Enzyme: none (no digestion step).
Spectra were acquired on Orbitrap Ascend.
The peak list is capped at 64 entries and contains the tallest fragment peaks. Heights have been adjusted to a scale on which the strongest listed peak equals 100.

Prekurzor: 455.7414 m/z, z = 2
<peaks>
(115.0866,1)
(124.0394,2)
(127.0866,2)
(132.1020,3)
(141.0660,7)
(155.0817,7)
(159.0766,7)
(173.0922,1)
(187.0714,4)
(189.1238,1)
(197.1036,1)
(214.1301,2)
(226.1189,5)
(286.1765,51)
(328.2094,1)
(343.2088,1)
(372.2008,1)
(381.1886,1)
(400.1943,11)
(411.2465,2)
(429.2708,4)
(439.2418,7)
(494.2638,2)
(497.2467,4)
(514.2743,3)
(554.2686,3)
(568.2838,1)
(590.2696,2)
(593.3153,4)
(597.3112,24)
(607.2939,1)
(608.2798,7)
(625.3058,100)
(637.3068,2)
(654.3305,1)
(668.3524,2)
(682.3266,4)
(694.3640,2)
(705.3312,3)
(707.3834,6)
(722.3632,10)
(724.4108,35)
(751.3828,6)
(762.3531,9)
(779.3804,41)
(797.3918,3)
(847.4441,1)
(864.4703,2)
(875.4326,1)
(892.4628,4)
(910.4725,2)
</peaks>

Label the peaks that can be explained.
127.0866 [PG-CO internal] | 132.1020 [y_1] | 155.0817 [PG internal] | 159.0766 [a_2] | 187.0714 [b_2] | 189.1238 [y_2] | 214.1301 [GR internal] | 226.1189 [PQ internal] | 286.1765 [y_3] | 372.2008 [a_4] | 381.1886 [b_8-H2O^2] | 400.1943 [b_4] | 439.2418 [GRPQ internal] | 494.2638 [y_5-NH3] | 497.2467 [b_5] | 597.3112 [a_6] | 607.2939 [b_6-H2O] | 608.2798 [b_6-NH3] | 625.3058 [b_6] | 694.3640 [a_7] | 705.3312 [b_7-NH3] | 707.3834 [y_7-NH3] | 722.3632 [b_7] | 724.4108 [y_7] | 751.3828 [a_8] | 762.3531 [b_8-NH3] | 779.3804 [b_8] | 910.4725 [p]

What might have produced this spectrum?
#1 GEGRPQPGL (99%)